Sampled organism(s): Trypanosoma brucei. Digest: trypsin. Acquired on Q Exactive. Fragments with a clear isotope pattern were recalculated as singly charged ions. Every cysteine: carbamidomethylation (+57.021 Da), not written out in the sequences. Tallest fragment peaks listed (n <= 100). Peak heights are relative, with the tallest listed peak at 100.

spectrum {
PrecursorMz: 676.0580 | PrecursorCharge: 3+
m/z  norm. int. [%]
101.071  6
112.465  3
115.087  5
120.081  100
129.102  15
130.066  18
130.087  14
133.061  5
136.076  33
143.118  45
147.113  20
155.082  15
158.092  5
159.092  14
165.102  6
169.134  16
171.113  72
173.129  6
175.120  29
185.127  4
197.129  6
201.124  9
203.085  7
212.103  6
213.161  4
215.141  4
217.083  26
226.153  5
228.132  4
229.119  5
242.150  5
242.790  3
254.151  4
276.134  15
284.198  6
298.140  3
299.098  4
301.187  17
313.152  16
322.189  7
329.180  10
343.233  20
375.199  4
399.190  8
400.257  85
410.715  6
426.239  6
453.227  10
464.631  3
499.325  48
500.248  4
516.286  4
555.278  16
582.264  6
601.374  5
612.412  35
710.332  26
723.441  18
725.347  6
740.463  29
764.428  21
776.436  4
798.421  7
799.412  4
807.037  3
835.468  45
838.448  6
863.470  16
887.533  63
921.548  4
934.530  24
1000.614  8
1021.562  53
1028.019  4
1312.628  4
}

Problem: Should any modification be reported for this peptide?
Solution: No, none.

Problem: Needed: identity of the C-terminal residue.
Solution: K = lysine.

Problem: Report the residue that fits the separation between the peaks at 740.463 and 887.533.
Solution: A difference of 147.070 is observed; it matches phenylalanine (F), residue mass 147.068.

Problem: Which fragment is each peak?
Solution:
y1	147.113
y3	343.233
y4	400.257
y5	499.325
y6	612.412
y7	740.463
y8	887.533
y9	1000.614
b2	171.113
b3	284.198
y1-H2O	129.102
y1-NH3	130.087
y7-NH3	723.441
y16-NH3^2	863.470
a2	143.118
internal GP	155.082
internal PV-CO	169.134
internal SL-CO	173.129
internal PV	197.129
internal SL	201.124
internal PN	212.103
internal VL	213.161
internal TL	215.141
internal QI	242.150
internal VGP	254.151
internal FQ	276.134
internal PNT	313.152
internal NTL	329.180
internal LPNT	426.239
internal PNTLE	555.278
immonium Q	101.071
immonium F	120.081

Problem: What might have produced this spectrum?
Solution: AVLPNTLETSLFQIVGPVK
Confidence: 99%

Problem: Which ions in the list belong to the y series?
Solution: y1, y3, y4, y5, y6, y7, y8 and y9.

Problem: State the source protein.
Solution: Flavoprotein domain-containing protein (Tb06.5F5.610, Q583P0), residues 177 to 195.